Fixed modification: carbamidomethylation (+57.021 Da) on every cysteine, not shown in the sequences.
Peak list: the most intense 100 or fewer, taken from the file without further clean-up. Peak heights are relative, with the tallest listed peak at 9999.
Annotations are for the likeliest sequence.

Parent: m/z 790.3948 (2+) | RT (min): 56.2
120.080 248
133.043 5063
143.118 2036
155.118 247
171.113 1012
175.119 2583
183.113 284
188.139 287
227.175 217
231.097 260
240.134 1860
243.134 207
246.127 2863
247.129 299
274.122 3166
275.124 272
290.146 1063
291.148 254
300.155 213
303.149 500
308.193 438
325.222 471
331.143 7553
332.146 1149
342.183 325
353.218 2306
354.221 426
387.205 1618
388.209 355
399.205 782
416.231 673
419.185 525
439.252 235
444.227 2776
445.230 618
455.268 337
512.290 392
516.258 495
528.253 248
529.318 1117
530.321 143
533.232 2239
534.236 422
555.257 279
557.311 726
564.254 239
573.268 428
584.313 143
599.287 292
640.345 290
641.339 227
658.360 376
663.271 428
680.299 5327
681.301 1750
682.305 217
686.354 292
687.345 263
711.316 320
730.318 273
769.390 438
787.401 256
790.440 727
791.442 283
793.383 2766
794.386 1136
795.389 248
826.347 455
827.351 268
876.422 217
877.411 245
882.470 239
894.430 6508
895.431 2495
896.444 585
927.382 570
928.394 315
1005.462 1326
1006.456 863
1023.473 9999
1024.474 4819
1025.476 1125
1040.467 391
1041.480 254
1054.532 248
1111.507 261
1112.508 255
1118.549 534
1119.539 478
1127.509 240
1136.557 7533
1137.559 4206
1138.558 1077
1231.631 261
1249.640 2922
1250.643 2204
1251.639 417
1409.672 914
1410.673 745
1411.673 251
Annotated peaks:
- y8, 1023.473
- b3, 331.143
- y9, 1136.557
- y7, 894.430
- y5, 680.299
- imm. C(cam), 133.043
- y8 isotope, 1024.474
- y9 isotope, 1137.559
- internal-IC, 274.122
- y10, 1249.640
- internal-IC-28, 246.127
- b4, 444.227
- y6, 793.383
- y1, 175.119
- y7 isotope, 895.431
- y4, 533.232
- y10 isotope, 1250.643
- a2, 143.118
- y5 isotope, 681.301
- internal-ICL, 387.205
- y8-18, 1005.462
- b3 isotope, 332.146
- y6 isotope, 794.386
- y8 2nd isotope, 1025.476
- a5, 529.318
- y9 2nd isotope, 1138.558
- y2, 290.146
- b2, 171.113
- y11, 1409.672
- y11 isotope, 1410.673
- b5, 557.311
- a4, 416.231
- b4 isotope, 445.230
- y9-18, 1118.549
- y3, 419.185
- a3, 303.149
- y9-17, 1119.539
- b7-18, 769.390
- y5-17, 663.271
- y4 isotope, 534.236
- y10 2nd isotope, 1251.639
- a6, 658.360
- internal-ICL isotope, 388.209
- internal-IC-28 isotope, 247.129
- b6, 686.354
- internal-IC isotope, 275.124
- y10-18, 1231.631
- internal-ET, 231.097
- b7, 787.401
- y2 isotope, 291.148
- y11 2nd isotope, 1411.673
- imm. F, 120.080
- y6 2nd isotope, 795.389
- y7-17, 877.411
- b8-18, 882.470
- internal-LL, 227.175
- y5 2nd isotope, 682.305
- y7-18, 876.422
- internal-LE, 243.134
- a5 isotope, 530.321
What it could be:
  GICLLETIFNEDR (99%)
Elemental formula: C68H110N18O23S
Mass error: +2.4 ppm
Backbone bonds with an ion: 11 of 12
Source protein: Mitochondrial fission 1 protein (NEZAVI_LOCUS817, A0A9P0E1W2)
Location: 54-66
Taxon: Nezara viridula
Probable co-eluting peptide: WNTDNVLATEIALTDFCEGAK, charge 3, m/z 790.04; its peaks: y6 711.316, b6 730.318, y8 927.382, y9 1040.467, y10 1111.507

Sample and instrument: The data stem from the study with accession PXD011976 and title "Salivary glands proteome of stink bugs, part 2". Species: Nezara viridula. Sample details: material: salivary glands; sex and stage: mature female; extract: soluble protein extract, trypsin digest. The protein sample was treated with trypsin for digestion. The data come from Q Exactive Plus.